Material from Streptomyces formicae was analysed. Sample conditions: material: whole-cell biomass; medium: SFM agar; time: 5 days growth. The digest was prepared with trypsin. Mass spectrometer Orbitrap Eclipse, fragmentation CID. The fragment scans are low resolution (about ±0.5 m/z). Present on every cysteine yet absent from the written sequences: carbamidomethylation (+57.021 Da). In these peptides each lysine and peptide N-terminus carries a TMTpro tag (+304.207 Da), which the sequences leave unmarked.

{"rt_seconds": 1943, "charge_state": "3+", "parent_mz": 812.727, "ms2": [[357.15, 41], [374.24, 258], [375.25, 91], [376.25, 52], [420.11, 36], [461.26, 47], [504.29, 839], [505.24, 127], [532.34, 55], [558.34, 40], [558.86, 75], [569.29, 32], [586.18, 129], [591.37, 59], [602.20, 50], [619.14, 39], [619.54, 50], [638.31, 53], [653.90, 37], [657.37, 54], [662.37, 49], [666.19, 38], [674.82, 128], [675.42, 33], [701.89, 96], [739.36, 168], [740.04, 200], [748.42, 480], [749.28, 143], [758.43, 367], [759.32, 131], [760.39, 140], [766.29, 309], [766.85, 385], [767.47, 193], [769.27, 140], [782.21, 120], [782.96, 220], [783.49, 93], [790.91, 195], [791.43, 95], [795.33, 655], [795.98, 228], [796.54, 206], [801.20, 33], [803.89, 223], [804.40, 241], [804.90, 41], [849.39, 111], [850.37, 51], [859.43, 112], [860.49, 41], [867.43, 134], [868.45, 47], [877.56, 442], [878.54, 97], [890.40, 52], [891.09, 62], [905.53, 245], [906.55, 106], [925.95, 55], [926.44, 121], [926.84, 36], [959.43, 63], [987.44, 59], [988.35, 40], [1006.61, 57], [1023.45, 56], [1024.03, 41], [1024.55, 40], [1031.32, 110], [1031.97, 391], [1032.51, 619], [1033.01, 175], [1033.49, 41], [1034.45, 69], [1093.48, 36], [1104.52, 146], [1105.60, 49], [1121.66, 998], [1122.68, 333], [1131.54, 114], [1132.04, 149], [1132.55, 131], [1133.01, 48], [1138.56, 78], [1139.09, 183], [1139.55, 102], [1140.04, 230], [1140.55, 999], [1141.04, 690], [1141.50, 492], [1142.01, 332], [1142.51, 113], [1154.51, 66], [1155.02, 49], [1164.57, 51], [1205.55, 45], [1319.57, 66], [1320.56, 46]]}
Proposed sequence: ASQAQDEASERSSQAPDQAR (secure)
PTMs: only the fixed ones
Theoretical neutral mass: 2435.1598 Da
Share of listed intensity explained: 17%
Bonds covered: 13 of 19
From protein: CsbD-like domain-containing protein (KY5_3369, A0A291QA62)
Species: Streptomyces formicae
Measured neutral mass: 2435.159 Da
Residues whose order the peaks leave open: Q5-D6, A8-E10, S13-Q14, P16-D17, Q18-A19
Assigned peaks:
* 374.24 = y3
* 586.18 = y5
* 657.37 = y6
* 959.43 = y9
* 558.34 = y10 2+
* 701.89 = y13 2+
* 766.85 = y14 2+
* 987.44 = y18 2+
* 1031.32 = y19 2+
* 591.37 = b3
* 662.37 = b4
* 905.53 = b6
* 1034.45 = b7
* 739.36 = b11 2+
* 782.96 = b12 2+
* 926.44 = b15 2+
* 1031.97 = b17 2+
* 1131.54 = b19 2+
* 569.29 = y5-NH3
* 375.25 = y3 isotope
* 906.55 = b6 isotope